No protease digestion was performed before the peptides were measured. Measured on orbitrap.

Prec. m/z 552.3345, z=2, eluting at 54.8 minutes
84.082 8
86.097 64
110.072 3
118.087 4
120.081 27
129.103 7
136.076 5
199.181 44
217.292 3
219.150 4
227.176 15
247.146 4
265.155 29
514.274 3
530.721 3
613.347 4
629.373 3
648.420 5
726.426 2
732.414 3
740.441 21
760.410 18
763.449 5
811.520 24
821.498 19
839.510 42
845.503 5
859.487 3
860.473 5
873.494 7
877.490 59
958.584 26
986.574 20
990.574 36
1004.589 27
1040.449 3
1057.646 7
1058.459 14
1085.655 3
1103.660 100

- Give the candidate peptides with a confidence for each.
  LLNDRKVFV
P(correct): 0.99

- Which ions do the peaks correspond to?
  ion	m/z
y1	118.087
y2	265.155
y5	648.420
y6	763.449
y7	877.490
y8	990.574
b2	227.176
b6	740.441
b7	839.510
b8	986.574
y2-H2O	247.146
y7-H2O	859.487
y7-NH3	860.473
b7-H2O	821.498
a2	199.181
a7	811.520
a8	958.584
prec	1103.660
internal NDRK	514.274
imm K-NH3	84.082
imm L/I	86.097
imm F	120.081

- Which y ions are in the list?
  y1, y2, y5, y6, y7 and y8.

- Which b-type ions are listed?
  b2, b6, b7 and b8.

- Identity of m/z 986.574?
  The peak at m/z 986.574 is assigned to b8, which represents the first 8 residues (LLNDRKVF), charge 1+.